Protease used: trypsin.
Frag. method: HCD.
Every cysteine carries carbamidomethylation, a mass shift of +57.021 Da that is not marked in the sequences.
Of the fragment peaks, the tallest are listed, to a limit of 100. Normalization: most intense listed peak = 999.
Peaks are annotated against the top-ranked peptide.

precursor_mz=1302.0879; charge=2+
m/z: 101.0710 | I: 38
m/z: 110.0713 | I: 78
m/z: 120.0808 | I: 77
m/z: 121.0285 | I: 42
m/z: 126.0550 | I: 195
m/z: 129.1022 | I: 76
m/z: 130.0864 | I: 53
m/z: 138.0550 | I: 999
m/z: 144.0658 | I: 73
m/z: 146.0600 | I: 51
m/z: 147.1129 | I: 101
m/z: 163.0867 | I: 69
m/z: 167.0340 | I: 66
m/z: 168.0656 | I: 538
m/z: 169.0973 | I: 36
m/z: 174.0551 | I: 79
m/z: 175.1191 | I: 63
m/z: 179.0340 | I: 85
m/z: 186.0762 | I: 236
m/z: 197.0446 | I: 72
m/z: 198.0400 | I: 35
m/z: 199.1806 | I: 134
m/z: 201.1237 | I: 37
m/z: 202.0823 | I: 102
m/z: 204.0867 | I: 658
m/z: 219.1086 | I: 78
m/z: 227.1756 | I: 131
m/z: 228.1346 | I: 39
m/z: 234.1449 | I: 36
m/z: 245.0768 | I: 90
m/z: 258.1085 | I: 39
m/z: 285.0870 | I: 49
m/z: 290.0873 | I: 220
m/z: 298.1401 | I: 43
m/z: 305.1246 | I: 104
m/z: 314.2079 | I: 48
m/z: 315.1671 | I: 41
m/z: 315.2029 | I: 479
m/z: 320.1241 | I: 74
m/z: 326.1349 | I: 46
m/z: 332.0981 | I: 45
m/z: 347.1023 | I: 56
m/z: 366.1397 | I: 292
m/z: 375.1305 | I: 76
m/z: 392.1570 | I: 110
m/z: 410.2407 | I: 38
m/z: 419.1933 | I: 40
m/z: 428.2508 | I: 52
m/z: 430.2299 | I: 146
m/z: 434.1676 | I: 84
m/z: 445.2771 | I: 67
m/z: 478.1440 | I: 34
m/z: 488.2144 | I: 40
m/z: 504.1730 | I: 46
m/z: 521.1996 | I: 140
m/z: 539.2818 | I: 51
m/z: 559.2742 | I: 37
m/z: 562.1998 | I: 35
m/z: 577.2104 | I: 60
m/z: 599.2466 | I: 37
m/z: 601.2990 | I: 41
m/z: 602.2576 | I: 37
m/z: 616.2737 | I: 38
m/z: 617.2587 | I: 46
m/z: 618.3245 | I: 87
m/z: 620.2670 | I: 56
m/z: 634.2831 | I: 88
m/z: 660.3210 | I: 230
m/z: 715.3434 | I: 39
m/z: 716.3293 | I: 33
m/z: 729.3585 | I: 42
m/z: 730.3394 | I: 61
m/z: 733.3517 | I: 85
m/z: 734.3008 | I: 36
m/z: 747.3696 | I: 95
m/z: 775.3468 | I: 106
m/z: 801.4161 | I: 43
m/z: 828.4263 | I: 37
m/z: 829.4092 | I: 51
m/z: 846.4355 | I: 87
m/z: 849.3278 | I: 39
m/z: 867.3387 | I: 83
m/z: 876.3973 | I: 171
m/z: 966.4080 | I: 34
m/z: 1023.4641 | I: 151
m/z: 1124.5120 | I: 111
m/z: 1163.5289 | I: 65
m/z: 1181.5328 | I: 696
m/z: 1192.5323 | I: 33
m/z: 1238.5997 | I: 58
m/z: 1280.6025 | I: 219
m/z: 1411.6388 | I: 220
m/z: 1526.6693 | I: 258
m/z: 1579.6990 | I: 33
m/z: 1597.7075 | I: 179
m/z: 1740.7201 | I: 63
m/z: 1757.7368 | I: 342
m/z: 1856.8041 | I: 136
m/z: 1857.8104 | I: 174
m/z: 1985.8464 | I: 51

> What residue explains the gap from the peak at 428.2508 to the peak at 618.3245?
The spacing of 190.0737 matches tryptophan (W) with oxidation to kynurenine, whose residue mass is 190.0742.

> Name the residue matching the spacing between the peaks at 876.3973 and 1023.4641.
It works out to 147.0668, which fits phenylalanine (F) (residue mass 147.0684).

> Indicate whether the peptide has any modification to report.
Yes. What should be reported: oxidation to kynurenine on W5.

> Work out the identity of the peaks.
120.0808	imm. F
129.1022	y1-H2O
130.0864	y1-NH3
147.1129	y1
169.0973	internal PA
199.1806	a2
201.1237	y2-NH3
202.0823	internal SN
227.1756	b2
245.0768	internal ED
305.1246	internal NW[Trp->Kynurenin]
314.2079	b3
315.1671	internal LSN
315.2029	y3
320.1241	internal W[Trp->Kynurenin]E
347.1023	internal CAD
392.1570	internal SNW[Trp->Kynurenin]
410.2407	b4-H2O
419.1933	internal W[Trp->Kynurenin]EV
428.2508	b4
430.2299	y4
434.1676	internal NW[Trp->Kynurenin]E
478.1440	internal CADM
521.1996	internal SNW[Trp->Kynurenin]E
559.2742	y5
601.2990	b5-NH3
618.3245	b5
660.3210	y6
729.3585	b6-H2O
730.3394	b6-NH3
747.3696	b6
775.3468	y7
828.4263	b7-H2O
829.4092	b7-NH3
846.4355	b7
876.3973	y8
1023.4641	y9
1124.5120	y10
1163.5289	y11-H2O
1181.5328	y11
1192.5323	b10
1280.6025	y12
1411.6388	y13
1526.6693	y14
1579.6990	y15-H2O
1597.7075	y15
1740.7201	y16-NH3
1757.7368	y16
1856.8041	y17
1857.8104	y17 13C
1985.8464	y18

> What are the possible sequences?
LLSNW[Trp->Kynurenin]EVCADMVGTFTDTEDPAK
Confidence: 90%
Next best: -

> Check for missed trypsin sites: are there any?
No missed sites.